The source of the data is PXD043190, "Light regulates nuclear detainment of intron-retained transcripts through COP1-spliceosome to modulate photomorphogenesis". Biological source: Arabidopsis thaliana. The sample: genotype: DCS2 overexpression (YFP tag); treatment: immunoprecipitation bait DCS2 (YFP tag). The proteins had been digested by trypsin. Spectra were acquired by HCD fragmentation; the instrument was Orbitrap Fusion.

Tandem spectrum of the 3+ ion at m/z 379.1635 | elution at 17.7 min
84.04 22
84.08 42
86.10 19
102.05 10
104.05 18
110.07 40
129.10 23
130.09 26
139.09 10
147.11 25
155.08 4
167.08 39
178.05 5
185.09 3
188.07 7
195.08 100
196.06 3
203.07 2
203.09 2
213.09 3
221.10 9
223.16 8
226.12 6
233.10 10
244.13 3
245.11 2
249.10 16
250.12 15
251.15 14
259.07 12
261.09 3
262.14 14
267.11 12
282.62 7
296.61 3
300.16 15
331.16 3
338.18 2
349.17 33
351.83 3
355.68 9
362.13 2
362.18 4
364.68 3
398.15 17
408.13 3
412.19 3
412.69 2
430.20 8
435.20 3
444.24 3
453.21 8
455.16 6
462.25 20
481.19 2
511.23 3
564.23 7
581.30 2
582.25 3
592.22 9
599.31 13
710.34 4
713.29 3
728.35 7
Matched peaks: y1 +K (147.11); y2 +D (262.14); y3 +S (349.17); y4 +L (462.25); y5 +H (599.31); y5++ (300.16); y6 +E (728.35); y6++ (364.68); y7++ +M (430.20); b3 +EM[Oxidation]M (408.13); y1-H2O (129.10); y1-NH3 (130.09); y2-H2O (244.13); y2-NH3 (245.11); y3-H2O (331.16); y4-H2O (444.24); y5-H2O (581.30); y6-H2O (710.34); y6-H2O++ (355.68); b2-CH4SO (213.09); b2-H2O (259.07); a1 (102.05); internal-HLS (338.18); internal-MEH (398.15); internal-HLSD (453.21); internal-MEHL (511.23); imm. E-H2O (84.04); imm. K-NH3 (84.08); imm. L/I (86.10); imm. M (104.05); imm. H (110.07)
Match: EM[Oxidation]MEHLSDK
Assignment confidence: 90%
Next best: EMM[Oxidation]EHLSDK, probability 5%
Mods: oxidation on M2
Theoretical neutral mass: 1134.4685 Da
Share of listed intensity explained: 56%
Backbone bonds with an ion: 7 of 8
Protein match: DEAD-box ATP-dependent RNA helicase 35 (RH35, Q9LU46)
Taxon: Arabidopsis thaliana
Precursor neutral mass: 1134.469 Da
Order taken from the database: E1-M2